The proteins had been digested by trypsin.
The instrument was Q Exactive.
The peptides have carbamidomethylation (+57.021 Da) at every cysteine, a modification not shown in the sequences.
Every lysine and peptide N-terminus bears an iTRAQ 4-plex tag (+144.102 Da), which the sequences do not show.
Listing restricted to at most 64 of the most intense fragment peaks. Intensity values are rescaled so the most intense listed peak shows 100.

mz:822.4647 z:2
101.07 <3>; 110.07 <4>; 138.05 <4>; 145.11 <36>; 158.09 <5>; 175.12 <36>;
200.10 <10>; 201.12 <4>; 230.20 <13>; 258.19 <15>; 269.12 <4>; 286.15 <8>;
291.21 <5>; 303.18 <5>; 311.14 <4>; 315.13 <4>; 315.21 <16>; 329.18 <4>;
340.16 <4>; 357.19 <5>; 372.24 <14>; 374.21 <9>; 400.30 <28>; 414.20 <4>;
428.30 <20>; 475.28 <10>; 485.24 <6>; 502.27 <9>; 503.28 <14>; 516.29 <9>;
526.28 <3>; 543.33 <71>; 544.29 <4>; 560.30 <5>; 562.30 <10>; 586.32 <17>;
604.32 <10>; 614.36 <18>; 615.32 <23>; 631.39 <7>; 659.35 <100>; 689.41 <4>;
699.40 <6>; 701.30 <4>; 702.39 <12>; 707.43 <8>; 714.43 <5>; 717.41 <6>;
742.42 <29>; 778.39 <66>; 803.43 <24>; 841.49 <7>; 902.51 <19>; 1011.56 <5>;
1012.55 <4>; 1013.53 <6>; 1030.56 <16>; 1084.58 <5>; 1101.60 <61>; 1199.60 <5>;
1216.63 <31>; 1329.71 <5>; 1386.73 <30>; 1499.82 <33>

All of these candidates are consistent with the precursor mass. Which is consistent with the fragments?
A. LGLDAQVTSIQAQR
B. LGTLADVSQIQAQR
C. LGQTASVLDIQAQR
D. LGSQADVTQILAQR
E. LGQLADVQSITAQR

(A)

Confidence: very high
Fragment ions: b4 = 543.33 | y10 = 1101.60 | y1 = 175.12 | tag ion = 145.11 | y11 = 1216.63 | y13 = 1386.73 | b6 = 742.42 | a3 = 400.30 | y7 = 803.43 | b3 = 428.30 | y8 = 902.51 | b5 = 614.36 | y9 = 1030.56 | b2 = 315.21 | b1 = 258.19 | a1 = 230.20 | y6 = 702.39 | internal-AQ = 200.10 | y4 = 502.27 | y3 = 374.21 | y2-NH3 = 286.15 | b7 = 841.49 | y9-NH3 = 1013.53 | y4-NH3 = 485.24 | y1-NH3 = 158.09 | b9-H2O = 1011.56 | y3-NH3 = 357.19 | y12 = 1329.71 | y11-NH3 = 1199.60 | y10-NH3 = 1084.58 | y2 = 303.18 | internal-QVT = 329.18 | b9-NH3 = 1012.55 | internal-DAQV = 414.20 | internal-VT = 201.12 | internal-DAQ = 315.13 | imm. Q = 101.07